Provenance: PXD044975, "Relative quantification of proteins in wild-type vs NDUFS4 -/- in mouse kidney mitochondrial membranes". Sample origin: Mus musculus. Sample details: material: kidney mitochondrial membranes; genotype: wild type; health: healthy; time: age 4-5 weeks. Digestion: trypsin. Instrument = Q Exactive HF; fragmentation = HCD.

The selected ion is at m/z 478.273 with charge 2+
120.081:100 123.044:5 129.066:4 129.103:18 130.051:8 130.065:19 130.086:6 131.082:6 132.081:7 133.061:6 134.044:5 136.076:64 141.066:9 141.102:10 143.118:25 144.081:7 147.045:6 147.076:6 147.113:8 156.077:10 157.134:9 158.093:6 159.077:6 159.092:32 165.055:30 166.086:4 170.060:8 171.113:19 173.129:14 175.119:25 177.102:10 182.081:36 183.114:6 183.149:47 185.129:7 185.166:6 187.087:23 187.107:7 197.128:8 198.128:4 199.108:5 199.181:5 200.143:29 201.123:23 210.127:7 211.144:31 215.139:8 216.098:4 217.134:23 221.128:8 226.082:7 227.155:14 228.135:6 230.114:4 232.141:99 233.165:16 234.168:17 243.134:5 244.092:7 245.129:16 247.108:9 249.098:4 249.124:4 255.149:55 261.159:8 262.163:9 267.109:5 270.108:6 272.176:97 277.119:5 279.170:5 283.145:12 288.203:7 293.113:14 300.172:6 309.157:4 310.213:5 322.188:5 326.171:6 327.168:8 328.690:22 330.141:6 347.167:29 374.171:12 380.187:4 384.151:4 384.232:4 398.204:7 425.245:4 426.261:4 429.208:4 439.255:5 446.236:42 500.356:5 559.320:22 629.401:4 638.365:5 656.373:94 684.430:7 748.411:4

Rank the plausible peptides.
WIPLVN(+0.98)GR
Confidence in the match: firm
Other possibilities: none

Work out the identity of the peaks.
158.093 y1-NH3, 159.092 imm W, 175.119 y1, 232.141 y2, 272.176 a2, 300.172 b2, 310.213 internal-PLV, 328.690 y6^2, 330.141 y3-NH3, 347.167 y3, 429.208 y4-NH3, 446.236 y4, 559.320 y5, 656.373 y6

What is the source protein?
Mitochondrial Rho GTPase 2 (Rhot2, Q8JZN7), residues 97 to 104.